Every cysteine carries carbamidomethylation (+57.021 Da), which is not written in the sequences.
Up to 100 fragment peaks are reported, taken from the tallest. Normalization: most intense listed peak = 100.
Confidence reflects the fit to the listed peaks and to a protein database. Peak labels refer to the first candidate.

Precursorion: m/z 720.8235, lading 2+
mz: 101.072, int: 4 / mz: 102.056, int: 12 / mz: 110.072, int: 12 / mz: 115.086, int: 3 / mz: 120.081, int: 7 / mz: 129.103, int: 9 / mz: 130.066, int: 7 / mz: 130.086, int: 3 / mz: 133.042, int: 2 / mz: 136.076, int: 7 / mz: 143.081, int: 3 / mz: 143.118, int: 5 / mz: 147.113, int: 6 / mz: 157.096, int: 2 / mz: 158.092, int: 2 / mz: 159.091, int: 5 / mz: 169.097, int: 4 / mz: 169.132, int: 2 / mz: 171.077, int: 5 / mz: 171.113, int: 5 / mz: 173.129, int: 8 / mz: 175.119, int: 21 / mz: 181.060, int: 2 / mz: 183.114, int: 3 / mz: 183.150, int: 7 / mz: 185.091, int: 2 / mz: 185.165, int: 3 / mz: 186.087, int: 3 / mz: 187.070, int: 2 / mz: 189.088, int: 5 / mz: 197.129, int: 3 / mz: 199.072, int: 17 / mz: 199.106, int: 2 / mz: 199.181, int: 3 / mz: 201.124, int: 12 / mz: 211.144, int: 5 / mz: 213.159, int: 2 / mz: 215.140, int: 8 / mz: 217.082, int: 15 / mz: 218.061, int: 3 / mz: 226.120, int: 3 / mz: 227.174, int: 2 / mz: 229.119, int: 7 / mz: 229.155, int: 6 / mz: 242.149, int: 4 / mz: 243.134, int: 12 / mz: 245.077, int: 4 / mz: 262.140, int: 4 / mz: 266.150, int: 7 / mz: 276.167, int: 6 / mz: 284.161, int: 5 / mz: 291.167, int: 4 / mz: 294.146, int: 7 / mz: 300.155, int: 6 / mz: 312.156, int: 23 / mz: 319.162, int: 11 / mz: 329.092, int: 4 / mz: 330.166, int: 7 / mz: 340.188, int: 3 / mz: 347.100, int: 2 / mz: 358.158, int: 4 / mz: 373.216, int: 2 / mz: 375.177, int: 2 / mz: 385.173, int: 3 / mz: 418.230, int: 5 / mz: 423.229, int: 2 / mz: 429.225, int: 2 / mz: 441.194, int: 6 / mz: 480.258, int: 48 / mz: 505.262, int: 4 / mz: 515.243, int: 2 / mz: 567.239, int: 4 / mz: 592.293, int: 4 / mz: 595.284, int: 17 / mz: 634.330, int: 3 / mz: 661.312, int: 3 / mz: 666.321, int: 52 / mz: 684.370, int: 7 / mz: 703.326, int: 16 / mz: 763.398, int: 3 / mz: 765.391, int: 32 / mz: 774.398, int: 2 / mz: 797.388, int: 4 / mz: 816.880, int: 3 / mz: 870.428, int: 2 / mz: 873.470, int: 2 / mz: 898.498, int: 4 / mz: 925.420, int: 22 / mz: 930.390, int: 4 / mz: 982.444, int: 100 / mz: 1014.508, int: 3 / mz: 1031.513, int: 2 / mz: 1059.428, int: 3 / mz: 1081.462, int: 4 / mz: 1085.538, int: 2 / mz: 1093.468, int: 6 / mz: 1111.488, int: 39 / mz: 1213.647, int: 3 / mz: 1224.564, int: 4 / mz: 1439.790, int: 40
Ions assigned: 102.056 a1, 120.081 F immonium, 133.042 C(cam) immonium, 143.118 internal VA-CO, 158.092 y1-NH3, 171.113 internal VA, 173.129 internal SL-CO, 175.119 y1, 183.114 internal SL-H2O, 187.070 internal EG, 189.088 a2, 199.072 b2-H2O, 201.124 internal SL, 215.140 internal LE-CO, 217.082 b2, 218.061 internal GC, 243.134 internal LE, 276.167 y2, 300.155 internal LEG, 312.156 b3-H2O, 329.092 internal EGC-H2O, 330.166 b3, 347.100 internal EGC, 441.194 b4-H2O, 480.258 y4, 595.284 y5, 666.321 y6, 765.391 y7, 925.420 y8, 982.444 y9, 1093.468 y10-H2O, 1111.488 y10, 1224.564 y11
Sequence: ESLEGCVADGFTR
Posterior probability: 0.99
Mods: only the fixed ones
Chemical formula: C59H93N17O23S
Intensity explained: 62%
Protein: Anti-sigma factor antagonist (rsbV7, A0ABY3ZAB4)
Observed mass: 1439.632 Da

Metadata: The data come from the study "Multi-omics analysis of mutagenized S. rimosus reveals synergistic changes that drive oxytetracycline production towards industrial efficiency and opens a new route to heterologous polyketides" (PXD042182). Organism of origin: Streptomyces rimosus subsp. rimosus. Peptides were generated by digestion with trypsin. Instrument | Q Exactive HF. Fragment peaks have been charge-reduced to 1+ wherever their charge could be determined.